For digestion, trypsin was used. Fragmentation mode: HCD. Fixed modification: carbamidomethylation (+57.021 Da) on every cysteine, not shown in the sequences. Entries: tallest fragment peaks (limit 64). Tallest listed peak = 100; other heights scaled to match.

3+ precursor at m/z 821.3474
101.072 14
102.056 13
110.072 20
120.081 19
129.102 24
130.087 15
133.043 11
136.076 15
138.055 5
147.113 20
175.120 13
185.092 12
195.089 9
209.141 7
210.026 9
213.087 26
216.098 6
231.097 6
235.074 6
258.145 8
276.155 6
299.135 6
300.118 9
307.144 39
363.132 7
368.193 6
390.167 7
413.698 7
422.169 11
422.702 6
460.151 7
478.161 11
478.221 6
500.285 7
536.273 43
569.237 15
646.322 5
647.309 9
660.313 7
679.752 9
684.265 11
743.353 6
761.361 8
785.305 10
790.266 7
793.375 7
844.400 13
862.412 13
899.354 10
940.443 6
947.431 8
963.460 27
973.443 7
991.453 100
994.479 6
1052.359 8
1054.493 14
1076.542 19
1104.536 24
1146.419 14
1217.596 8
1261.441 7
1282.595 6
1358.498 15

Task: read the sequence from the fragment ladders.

The precursor ion (m/z 821.3474, charge 3+) has a neutral mass of 2461.020 Da.

y ladder (C-terminus first), start = water + proton (19.018):
y1 147.113: +128.095 = K
y2 307.144: +160.031 = C(+57.02)
y3 422.169: +115.025 = D
y4 569.237: +147.068 = F
y5 684.265: +115.028 = D
y6 785.305: +101.040 = T
y7 899.354: +114.049 = N
y9 1146.419: +247.065 = a mass that would fit C(+57.02) + S
y10 1261.441: +115.022 = D
y11 1358.498: +97.057 = P
How far from the last y ion to MH+? 1103.53 = an unresolved gap

For the b series, read from the N-terminus and start from a proton (1.007):
b? 500.285: +499.278 = an unresolved gap
b? 660.313: +160.028 = C(+57.02)
b? 761.361: +101.048 = T
b? 862.412: +101.051 = T
b? 991.453: +129.041 = E
b? 1104.536: +113.083 = L/I

Reading, N- to C-terminus: [499.278]CTTELPD[247.065]NTDFDCK (unresolved stretches are given as masses). Read L as L or I.

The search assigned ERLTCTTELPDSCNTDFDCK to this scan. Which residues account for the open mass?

Gap 499.278 -> ERLT (499.275)
Gap 247.065 -> SC[Carbamidomethyl] (247.063)
Whole peptide: calculated 2461.020 Da, measured 2461.020.

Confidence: 99%
Identified fragments: y1 (147.113), y2 (307.144), y3 (422.169), y4 (569.237), y5 (684.265), y6 (785.305), y7 (899.354), y9 (1146.419), y10 (1261.441), y11 (1358.498), y11++ (679.752), b4 (500.285), b5 (660.313), b6 (761.361), b7 (862.412), b8 (991.453), b9 (1104.536), y1-H2O (129.102), y1-NH3 (130.087), b6-H2O (743.353), b7-H2O (844.400), b7-H2O++ (422.702), b8-H2O (973.443), a1 (102.056), a8 (963.460), a9 (1076.542), int PD-CO (185.092), int PD (213.087), int NT (216.098), int TE (231.097), int PDS (300.118), int TCT (363.132), int PDSC (460.151), imm(F) (120.081), imm(C(cam)) (133.043)